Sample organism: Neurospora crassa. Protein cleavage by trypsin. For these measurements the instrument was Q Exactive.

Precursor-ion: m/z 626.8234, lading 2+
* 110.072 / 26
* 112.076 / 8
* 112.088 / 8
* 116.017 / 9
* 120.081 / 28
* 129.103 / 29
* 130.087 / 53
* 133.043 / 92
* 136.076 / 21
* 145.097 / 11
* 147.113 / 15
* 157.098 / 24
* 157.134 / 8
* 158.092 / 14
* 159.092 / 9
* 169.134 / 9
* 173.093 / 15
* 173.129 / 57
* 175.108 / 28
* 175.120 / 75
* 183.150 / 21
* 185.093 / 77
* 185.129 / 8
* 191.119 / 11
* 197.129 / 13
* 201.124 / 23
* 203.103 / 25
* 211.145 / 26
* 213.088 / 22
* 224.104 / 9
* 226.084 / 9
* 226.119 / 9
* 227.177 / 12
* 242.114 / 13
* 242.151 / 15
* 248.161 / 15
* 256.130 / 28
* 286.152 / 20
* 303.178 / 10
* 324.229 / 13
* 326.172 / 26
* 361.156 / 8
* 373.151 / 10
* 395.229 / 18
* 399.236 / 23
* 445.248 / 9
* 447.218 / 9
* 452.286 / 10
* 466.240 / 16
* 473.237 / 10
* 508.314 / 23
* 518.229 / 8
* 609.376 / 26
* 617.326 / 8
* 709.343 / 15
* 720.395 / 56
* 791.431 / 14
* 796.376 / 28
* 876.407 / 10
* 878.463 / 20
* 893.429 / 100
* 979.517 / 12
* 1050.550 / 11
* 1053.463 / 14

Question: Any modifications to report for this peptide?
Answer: No, nothing to report.

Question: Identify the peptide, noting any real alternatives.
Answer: {"TTATSAPDLFTK": "very strong"}

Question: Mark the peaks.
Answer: y1 = 147.11 | y2 = 248.16 | y3 = 395.23 | y4 = 508.31 | y6 = 720.40 | y7 = 791.43 | y8 = 878.46 | y9 = 979.52 | y10 = 1050.55 | b2 = 203.10 | y1-H2O = 129.10 | y1-NH3 = 130.09 | b2-H2O = 185.09 | b3-H2O = 256.13 | a2 = 175.11 | int(PDL) = 326.17 | int(PDLF) = 473.24 | F immonium = 120.08